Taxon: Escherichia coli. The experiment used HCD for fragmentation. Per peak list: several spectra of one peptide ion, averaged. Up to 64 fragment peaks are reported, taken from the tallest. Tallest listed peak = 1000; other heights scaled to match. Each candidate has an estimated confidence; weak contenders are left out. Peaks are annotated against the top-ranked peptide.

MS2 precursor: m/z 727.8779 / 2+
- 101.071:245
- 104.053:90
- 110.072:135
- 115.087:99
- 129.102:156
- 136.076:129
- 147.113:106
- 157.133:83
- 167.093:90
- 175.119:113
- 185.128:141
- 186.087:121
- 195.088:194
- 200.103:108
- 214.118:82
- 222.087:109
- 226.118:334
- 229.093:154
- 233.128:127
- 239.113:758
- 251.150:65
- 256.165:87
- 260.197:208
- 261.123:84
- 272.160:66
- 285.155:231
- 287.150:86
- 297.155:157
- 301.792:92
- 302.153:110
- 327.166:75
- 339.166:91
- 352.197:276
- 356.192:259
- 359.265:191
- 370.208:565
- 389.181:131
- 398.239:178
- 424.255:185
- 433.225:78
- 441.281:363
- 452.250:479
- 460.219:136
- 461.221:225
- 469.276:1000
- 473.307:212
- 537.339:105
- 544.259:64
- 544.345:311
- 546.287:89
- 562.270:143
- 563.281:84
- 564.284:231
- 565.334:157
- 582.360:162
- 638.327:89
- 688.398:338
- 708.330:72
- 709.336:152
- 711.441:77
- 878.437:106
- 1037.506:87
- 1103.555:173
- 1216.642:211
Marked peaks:
ion	m/z
y1	147.11
y5	546.29
y10	1103.56
y11	1216.64
b2	239.11
b3	352.20
y1-H2O	129.10
y2-H2O	272.16
imm(H)	110.07
Peptide: THLTEDVINAAE[Methyl]K (0.85)
Elemental formula: C62H103N17O23
Explained intensity: 17%
Backbone bonds with an ion: 4 of 12
Source protein: D-3-phosphoglycerate dehydrogenase (serA, P0A9T0)
Residues: 63-75
Protein's organism: Escherichia coli
Order taken from the database: T1-H2, T4-I8, N9-E12